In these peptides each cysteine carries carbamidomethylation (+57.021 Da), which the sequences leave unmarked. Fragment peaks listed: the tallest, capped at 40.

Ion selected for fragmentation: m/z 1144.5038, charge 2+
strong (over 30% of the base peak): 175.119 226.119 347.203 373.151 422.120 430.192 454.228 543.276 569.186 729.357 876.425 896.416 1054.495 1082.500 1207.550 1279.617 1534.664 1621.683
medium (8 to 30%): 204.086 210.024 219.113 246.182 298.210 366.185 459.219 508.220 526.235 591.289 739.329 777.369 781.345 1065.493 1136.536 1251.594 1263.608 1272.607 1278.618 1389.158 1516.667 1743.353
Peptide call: EGFGYLSPDDTTEFWLGN[Ammonia-loss]EK
Confidence in the match: 40%
Alternative assignments: something unlisted 60%
Neutral mass: 2286.993 Da
Fragment assignments: {"b4-H2O": 373.151, "y4": 430.192, "y5": 543.276, "y6": 729.357, "y7": 876.425, "y10": 1207.550, "y13-H2O": 1516.667, "y13": 1534.664, "y14": 1621.683}

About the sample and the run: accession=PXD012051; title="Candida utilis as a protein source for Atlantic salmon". The sample comes from Salmo salar. Experimental condition: material: blood plasma. The proteins underwent trypsin digestion. The experiment used Q Exactive as its mass spectrometer.